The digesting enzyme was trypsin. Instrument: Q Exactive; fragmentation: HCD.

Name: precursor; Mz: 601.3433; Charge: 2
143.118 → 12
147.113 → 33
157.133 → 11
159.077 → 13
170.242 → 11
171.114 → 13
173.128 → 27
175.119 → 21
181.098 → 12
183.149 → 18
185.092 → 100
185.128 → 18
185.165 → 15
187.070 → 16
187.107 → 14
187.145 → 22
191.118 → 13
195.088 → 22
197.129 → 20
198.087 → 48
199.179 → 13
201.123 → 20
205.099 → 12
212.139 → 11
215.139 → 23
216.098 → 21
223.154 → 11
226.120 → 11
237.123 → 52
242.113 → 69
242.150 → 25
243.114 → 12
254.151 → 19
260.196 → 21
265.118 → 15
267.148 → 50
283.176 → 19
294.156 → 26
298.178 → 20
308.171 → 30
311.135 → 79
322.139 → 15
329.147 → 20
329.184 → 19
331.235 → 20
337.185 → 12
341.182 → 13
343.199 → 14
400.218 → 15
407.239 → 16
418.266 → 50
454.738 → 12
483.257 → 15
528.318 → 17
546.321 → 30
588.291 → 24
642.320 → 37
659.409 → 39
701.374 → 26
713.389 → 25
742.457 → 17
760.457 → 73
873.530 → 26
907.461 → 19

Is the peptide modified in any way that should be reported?
Yes, list acetylation on the N-terminus.

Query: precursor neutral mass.
1200.672 Da. Working: subtract the proton mass 1.00728 from the m/z, then multiply by 2.

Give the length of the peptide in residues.
12 residues long.

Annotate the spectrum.
147.11 (y1 +K); 260.20 (y2 +I); 331.24 (y3 +A); 418.27 (y4 +S); 546.32 (y5 +Q); 659.41 (y6 +L); 760.46 (y7 +T); 185.09 (b2 +(ac)-AA); 242.11 (b3 +G); 329.15 (b4 +S); 528.32 (y5-H2O); 311.14 (b4-H2O); 198.09 (int AGS-H2O); 216.10 (int AGS); 329.18 (int LQS); 343.20 (int TLQ); 400.22 (int LQSA)

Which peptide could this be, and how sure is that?
(ac)-AAGSLTLQSAIK, 0.99

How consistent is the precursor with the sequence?
Compared with the calculated m/z (601.3430), the error amounts to +0.5 ppm.

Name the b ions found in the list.
b2, b3 and b4.

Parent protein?
Peroxisomal-coenzyme A synthetase (MMYC01_201116, A0A175WEN7), residues 2 to 13.

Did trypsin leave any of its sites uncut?
None were missed.